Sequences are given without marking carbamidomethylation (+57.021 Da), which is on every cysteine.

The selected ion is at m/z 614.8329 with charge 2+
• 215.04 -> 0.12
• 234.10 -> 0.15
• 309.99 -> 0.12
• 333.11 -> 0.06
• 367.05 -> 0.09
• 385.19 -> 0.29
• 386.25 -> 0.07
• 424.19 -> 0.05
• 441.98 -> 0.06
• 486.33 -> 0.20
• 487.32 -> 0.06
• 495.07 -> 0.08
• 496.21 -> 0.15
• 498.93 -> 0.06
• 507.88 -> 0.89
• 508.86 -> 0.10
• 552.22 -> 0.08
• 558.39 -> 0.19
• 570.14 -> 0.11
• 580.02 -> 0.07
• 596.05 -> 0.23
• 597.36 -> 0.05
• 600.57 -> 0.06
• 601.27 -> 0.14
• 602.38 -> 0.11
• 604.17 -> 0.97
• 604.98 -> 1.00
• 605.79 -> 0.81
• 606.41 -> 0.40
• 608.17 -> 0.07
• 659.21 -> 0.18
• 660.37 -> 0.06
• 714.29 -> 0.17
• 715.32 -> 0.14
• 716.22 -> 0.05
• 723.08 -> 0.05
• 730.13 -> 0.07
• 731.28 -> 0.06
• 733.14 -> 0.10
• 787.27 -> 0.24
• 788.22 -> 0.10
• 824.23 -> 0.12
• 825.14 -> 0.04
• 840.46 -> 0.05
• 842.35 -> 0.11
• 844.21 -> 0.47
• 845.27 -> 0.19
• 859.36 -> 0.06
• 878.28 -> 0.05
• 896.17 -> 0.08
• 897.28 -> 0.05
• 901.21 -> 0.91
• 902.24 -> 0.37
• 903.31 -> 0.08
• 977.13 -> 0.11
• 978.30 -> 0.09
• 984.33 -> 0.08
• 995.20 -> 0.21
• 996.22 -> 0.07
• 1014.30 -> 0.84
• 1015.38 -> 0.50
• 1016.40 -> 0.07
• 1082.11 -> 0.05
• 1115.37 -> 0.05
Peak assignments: 901.21 = y9; 507.88 = y10²⁺; 1014.30 = y10; 1015.38 = y10 13C; 844.21 = y8; 902.24 = y9 13C; 385.19 = b4; 787.27 = y7; 995.20 = b10; 845.27 = y8 13C; 558.39 = y11²⁺; 659.21 = y5; 496.21 = y4; 234.10 = y2; 215.04 = b2; 309.99 = b3-H2O; 570.14 = b7; 788.22 = y7 13C; 733.14 = b8; 367.05 = b4-H2O; 896.17 = b9; 552.22 = b7-H2O; 996.22 = b10 13C; 386.25 = b4 13C; 730.13 = y6; 333.11 = y3; 660.37 = y5 13C; 878.28 = b9-H2O; 424.19 = b5-H2O; 1115.37 = y11; 897.28 = b9 13C
Best hit: LTLGGGAYYVSK [firm]
Chemical formula: C57H89N13O17
Share of listed intensity explained: 54%
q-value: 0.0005

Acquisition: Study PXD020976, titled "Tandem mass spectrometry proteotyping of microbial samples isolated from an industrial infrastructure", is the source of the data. enzyme=trypsin. Instrument for these spectra: LTQ Orbitrap. Fragment masses are of low resolution, good to about 0.5 m/z.